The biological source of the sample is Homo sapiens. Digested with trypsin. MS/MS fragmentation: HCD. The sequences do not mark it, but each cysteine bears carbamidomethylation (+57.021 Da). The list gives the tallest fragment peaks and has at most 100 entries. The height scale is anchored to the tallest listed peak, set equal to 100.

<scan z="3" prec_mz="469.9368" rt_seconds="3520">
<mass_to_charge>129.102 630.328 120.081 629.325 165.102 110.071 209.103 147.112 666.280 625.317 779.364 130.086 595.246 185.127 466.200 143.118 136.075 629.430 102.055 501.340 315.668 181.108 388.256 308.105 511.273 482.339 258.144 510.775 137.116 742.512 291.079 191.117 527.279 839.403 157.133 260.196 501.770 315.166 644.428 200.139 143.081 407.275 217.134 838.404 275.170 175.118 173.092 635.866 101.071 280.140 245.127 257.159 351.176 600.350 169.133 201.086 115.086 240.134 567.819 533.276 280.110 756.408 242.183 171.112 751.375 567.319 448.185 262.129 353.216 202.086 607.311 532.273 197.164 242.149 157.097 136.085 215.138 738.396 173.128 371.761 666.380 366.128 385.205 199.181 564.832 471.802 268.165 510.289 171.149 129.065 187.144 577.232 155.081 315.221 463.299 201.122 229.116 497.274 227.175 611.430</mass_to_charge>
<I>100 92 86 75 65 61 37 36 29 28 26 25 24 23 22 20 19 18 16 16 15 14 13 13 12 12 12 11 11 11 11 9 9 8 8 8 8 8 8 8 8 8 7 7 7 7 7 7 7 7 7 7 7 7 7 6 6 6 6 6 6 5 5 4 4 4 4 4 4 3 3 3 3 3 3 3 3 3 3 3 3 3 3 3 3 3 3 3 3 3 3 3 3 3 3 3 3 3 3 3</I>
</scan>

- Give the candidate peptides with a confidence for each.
  HAAADEALKILQK
Probability: 99%

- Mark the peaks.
    101.07 imm(Q)
  102.06 imm(E)
  110.07 imm(H)
  129.10 y(1)-H2O
  130.09 y(1)-NH3
  147.11 y(1)
  181.11 a(2)
  209.10 b(2)
  257.16 y(2)-H2O
  258.14 y(2)-NH3
  262.13 b(3)-H2O
  275.17 y(2)
  280.14 b(3)
  315.22 y(5)++
  351.18 b(4)
  371.76 y(6)++
  388.26 y(3)
  407.28 y(7)++
  466.20 b(5)
  471.80 y(8)++
  501.34 y(4)
  501.77 b(10)-H2O++
  510.78 b(10)++
  511.27 b(10)++ M+1
  564.83 y(10)++
  567.32 b(11)++
  577.23 b(6)-H2O
  595.25 b(6)
  600.35 y(11)++
  629.43 y(5)
  635.87 y(12)++
  666.28 b(7)
  742.51 y(6)
  779.36 b(8)

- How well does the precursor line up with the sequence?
  The calculated value is m/z 469.9367, and the resulting error is +0.3 ppm.

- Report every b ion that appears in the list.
  b2, b3, b4, b5, b6, b7, b8, b10 and b11.

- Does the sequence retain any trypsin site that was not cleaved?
  After K9; 1 in total.

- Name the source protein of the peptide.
  NF-kappa-B-repressing factor (NKRF, O15226), residues 399 to 411.